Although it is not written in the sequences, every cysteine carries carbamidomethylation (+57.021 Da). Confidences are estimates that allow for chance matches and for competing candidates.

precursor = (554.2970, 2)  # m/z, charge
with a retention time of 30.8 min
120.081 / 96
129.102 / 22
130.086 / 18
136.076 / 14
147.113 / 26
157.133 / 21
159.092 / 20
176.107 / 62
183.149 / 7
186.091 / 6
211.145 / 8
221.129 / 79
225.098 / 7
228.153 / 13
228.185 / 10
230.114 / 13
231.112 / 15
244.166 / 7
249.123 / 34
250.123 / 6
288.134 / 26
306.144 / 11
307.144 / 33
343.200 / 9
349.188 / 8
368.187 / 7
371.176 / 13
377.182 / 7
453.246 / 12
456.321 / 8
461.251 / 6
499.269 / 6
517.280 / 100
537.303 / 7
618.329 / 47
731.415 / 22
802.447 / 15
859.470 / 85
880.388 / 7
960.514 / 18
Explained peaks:
120.08,immonium F
129.10,y1-H2O
130.09,y1-NH3
147.11,y1
183.15,int PL-CO
211.15,int PL
221.13,a2
230.11,int TGA
231.11,b2-H2O
249.12,b2
288.13,b3-H2O
306.14,b3
307.14,y2
343.20,int TGAL
349.19,a4
371.18,int PLC
377.18,b4
499.27,y4-H2O
517.28,y4
618.33,y5
731.42,y6
802.45,y7
859.47,y8
960.51,y9
Top hit: FTGALTPLCK (confidence 99%)
Precursor mass error: +0.0 ppm | Measured neutral mass: 1106.579 Da | Residues the ladder does not order: P7-L8

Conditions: Species sampled: Equus caballus. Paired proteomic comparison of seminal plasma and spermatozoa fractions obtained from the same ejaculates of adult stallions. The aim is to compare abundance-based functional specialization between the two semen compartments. Recorded for this sample: material: spermatozoa (semen pellet). Digestion enzyme: trypsin. Instrument: Q Exactive HF; fragmentation: HCD.